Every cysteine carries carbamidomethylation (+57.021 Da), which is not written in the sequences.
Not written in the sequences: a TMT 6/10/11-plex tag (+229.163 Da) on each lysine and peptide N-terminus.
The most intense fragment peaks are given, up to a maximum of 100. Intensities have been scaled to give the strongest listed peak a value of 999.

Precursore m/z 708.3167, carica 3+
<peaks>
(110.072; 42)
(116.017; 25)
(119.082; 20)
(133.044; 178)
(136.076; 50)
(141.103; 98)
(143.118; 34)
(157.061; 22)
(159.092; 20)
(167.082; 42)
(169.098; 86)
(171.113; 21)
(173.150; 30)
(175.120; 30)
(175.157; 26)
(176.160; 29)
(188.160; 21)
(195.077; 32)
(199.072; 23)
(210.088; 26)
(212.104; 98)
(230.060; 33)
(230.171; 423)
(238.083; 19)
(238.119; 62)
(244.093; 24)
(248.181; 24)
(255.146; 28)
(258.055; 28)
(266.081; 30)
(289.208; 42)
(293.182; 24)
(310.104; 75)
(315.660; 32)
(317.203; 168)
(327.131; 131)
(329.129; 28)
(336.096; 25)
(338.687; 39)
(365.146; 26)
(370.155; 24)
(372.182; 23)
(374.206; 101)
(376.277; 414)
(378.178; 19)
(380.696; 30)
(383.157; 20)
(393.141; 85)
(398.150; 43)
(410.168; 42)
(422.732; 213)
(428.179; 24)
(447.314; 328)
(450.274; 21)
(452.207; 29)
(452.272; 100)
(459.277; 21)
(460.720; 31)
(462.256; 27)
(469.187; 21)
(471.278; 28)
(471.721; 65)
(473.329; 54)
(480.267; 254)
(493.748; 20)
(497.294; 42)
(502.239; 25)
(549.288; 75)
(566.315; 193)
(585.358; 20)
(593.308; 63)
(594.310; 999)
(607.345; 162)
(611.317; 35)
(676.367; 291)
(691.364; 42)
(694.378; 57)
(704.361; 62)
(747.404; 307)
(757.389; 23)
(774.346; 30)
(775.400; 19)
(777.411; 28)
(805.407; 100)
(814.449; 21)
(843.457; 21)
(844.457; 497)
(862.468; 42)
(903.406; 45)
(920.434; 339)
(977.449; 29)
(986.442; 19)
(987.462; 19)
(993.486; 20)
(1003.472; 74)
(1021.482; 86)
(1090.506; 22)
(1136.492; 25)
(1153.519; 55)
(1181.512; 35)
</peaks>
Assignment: SYNPNDTCPAS[Phospho]CAK (confidence 99%)
Modified residues: phosphorylation on S11; Molecular formula: C79[13C]8H138N21[15N]2O32PS2; Intensity explained: 76%; Backbone bonds with an ion: 12 of 13; Source protein: Tetraspanin-13 (Tspan13, Q9D8C2); Species: Mus musculus; Precursor neutral mass: 2121.928 Da; Residues the ladder does not order: P9-A10
Fragment assignments: [(133.04, "C(cam) immonium"), (136.08, "Y immonium"), (141.10, "int. PA-CO"), (169.10, "int. PA"), (212.10, "int. NP"), (230.17, "whole tag"), (289.21, "a(1)"), (317.20, "b(1)"), (327.13, "int. PND"), (329.13, "int. CPA"), (336.10, "int. PAS[Phospho]"), (338.69, "y(4)-H3PO4(2+)"), (374.21, "y(5)-H3PO4(2+)"), (376.28, "y(1)"), (422.73, "y(6)-H3PO4(2+)"), (428.18, "int. PNDT"), (447.31, "y(2)"), (452.27, "a(2)"), (462.26, "b(2)-H2O"), (471.72, "y(6)(2+)"), (480.27, "b(2)"), (566.32, "a(3)"), (594.31, "b(3)"), (607.35, "y(3)"), (676.37, "y(4)-H3PO4"), (691.36, "b(4)"), (747.40, "y(5)-H3PO4"), (774.35, "y(4)"), (777.41, "a(5)"), (805.41, "b(5)"), (844.46, "y(6)-H3PO4"), (903.41, "b(6)-NH3"), (920.43, "b(6)"), (993.49, "a(7)"), (1003.47, "b(7)-H2O"), (1021.48, "b(7)"), (1153.52, "a(8)"), (1181.51, "b(8)")]

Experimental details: Sampled organism(s): Mus musculus. Conditions of this sample: strain: C57BL/6J; material: pancreatic islets.